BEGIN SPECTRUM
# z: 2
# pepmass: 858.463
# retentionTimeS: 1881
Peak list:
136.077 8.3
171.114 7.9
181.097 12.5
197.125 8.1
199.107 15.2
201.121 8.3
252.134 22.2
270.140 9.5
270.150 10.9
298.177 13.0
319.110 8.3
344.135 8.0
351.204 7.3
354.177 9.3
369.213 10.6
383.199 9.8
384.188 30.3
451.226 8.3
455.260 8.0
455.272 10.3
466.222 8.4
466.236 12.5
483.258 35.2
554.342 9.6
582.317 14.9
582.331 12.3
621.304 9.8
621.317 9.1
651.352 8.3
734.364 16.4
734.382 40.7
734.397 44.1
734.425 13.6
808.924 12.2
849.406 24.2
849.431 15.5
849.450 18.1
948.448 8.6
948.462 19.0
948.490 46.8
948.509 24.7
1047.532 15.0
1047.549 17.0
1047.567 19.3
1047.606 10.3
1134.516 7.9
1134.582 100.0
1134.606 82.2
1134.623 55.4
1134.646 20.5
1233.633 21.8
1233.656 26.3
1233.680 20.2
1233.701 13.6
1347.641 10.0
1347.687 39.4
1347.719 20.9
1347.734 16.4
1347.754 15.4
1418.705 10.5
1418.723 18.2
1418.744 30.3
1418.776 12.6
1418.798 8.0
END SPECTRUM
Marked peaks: 621.304 y5, 734.382 y6 +L, 849.406 y7 +D, 948.490 y8 +V, 1047.549 y9 +V, 1134.582 y10 +S, 1233.656 y11 +V, 1347.687 y12 +N, 1418.723 y13 +A, 808.924 y15^2 +PT, 197.125 b2 +VP, 298.177 b3 +T, 369.213 b4 +A, 483.258 b5 +N, 582.331 b6 +V, 351.204 b4-18, 466.236 b5-17, 651.352 b7-18, 455.260 a5, 849.450 parent-18^2, 252.134 internal PTA-18, 270.140 internal PTA, 384.188 internal PTAN
Leading candidate: VPTANVSVVDLTCRLE
Match confidence: secure, 99%
Close rivals: none found
Modified residues: none
Explained intensity: 43%
Bond coverage: 11 of 15
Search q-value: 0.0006
Source protein: Glyceraldehyde-3-phosphate dehydrogenase (GAPDH, P04406)
Protein positions: 235-250
Species: Homo sapiens
Residues whose order the peaks leave open: T12-E16

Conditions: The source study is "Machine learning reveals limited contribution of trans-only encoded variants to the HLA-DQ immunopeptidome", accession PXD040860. Sample origin: Homo sapiens. The sample: run type: fraction series; strain: IHW09060; material: HLA-homozygous B lymphoblastoid cells; medium: RPMI with 15% fetal bovine serum and sodium pyruvate; extract: HLA-DQ-bound peptides (SPVL3 antibody affinity eluate); fraction: RP-HPLC fraction 24. Was there a digestion step? No, the peptides were measured without protease treatment. The measurements were made on TripleTOF 5600.